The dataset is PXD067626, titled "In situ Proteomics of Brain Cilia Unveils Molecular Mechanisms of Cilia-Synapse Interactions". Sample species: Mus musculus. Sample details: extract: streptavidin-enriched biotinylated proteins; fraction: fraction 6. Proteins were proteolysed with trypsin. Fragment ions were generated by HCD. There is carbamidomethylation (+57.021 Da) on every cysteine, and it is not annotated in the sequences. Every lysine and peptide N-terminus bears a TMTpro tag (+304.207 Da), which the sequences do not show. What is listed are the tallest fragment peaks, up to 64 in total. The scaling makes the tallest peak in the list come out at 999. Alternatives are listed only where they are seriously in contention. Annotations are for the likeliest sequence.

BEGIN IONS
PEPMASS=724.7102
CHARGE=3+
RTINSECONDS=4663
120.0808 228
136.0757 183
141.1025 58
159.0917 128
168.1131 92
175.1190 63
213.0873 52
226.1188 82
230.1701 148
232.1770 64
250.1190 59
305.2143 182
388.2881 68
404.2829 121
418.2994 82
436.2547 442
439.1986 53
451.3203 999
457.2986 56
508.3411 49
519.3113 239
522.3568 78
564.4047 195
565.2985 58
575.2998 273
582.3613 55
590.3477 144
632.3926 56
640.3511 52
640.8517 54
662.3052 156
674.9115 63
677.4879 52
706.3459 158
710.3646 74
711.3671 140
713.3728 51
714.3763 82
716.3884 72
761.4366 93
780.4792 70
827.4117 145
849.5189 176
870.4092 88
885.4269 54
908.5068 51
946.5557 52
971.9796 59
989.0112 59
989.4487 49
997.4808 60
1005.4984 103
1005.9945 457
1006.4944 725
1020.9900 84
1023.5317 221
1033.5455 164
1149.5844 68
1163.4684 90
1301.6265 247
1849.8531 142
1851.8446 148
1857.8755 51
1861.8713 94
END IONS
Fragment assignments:
120.0808  immonium F
136.0757  immonium Y
305.2143  cleaved tag
404.2829  b1
451.3203  y1
519.3113  b2
575.2998  y7 2+
582.3613  y2
632.3926  b3
706.3459  y9 2+
761.4366  b4
827.4117  y11 2+
849.5189  y5
908.5068  b5
1023.5317  b6
1149.5844  y7
Possible identities:
* VDIEFDYDGPLMK with a sodium ion in place of a proton (+21.982 Da) (unlocalised), highly likely, 90%
From protein: 4-aminobutyrate aminotransferase, mitochondrial (Abat, P61922)
Position in protein: 35-47
Precursor neutral mass: 2171.109 Da